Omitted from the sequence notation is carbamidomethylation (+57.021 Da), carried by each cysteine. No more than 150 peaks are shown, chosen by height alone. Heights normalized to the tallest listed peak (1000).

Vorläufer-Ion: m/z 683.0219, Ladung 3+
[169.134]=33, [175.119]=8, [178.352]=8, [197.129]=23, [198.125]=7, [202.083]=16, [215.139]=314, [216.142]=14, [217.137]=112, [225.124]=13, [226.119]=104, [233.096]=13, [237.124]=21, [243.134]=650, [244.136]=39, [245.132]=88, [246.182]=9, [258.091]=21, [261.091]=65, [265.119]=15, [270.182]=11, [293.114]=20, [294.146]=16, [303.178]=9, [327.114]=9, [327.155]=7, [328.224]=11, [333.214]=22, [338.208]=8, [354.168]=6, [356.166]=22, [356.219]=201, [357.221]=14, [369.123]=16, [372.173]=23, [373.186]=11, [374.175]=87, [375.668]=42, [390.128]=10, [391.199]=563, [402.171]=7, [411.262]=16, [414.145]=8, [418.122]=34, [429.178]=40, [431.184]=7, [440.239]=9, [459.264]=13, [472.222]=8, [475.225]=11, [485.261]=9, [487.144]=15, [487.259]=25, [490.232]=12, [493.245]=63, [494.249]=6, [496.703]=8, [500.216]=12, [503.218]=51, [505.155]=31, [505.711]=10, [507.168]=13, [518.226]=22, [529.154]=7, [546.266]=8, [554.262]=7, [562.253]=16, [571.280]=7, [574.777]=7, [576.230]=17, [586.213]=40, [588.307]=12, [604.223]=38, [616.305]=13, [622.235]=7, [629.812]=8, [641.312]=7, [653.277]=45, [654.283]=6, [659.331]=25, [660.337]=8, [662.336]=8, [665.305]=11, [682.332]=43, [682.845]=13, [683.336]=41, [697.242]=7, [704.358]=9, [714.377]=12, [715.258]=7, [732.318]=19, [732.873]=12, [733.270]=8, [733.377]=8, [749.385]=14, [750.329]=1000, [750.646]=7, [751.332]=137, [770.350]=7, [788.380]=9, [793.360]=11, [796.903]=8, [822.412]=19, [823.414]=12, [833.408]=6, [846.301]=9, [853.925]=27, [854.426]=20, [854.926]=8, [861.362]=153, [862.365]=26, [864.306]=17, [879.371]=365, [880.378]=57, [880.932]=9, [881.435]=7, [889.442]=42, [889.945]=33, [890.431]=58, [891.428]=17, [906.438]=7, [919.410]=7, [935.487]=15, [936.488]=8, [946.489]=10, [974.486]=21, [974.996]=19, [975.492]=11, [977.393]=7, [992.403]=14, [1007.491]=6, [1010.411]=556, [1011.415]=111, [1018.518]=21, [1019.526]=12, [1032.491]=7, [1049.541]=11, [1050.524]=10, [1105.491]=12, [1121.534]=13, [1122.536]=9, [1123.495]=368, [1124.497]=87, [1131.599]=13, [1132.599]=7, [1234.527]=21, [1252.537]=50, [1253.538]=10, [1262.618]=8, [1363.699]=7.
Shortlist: {"VGIANQTTMLKGETEEIGR": "probable"}
Modifications: none | Error: +1.1 ppm | Backbone bonds with an ion: 11 of 18 | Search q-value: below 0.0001 | Observed mass: 2046.044 Da | Order not shown by the fragments: V1-I3, T8-M9, T14-G18
What each peak is: 890.43 = y8, 889.44 = y16++, 889.95 = y16++ isotope, 853.93 = y15++, 1018.52 = y9, 854.43 = y15++ isotope, 891.43 = y8 isotope, 1131.60 = y10, 732.87 = y13++, 1019.53 = y9 isotope, 270.18 = b3, 704.36 = y6, 880.93 = y16-NH3++, 733.38 = y13++ isotope, 796.90 = y14++, 175.12 = y1, 854.93 = y15++ 2nd isotope, 881.44 = y16-NH3++ isotope, 1132.60 = y10 isotope, 1363.70 = y12, 833.41 = y7
Likely interfering peptide: LEIMEPCCSVK/2 at m/z 683.32, with 243.13 = b2, 246.18 = y2, 333.21 = y3, 356.22 = b3, 487.26 = b4, 493.25 = y4, 616.31 = b5, 653.28 = y5, 750.33 = y6, 879.37 = y7, 1010.41 = y8, 1123.50 = y9, 1252.54 = y10

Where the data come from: Taxon: Arabidopsis thaliana. Recorded for this sample: material: whole seedlings; time: 11 days old. Proteolytic enzyme: trypsin. Instrument: Orbitrap Fusion Lumos (fragmentation by HCD).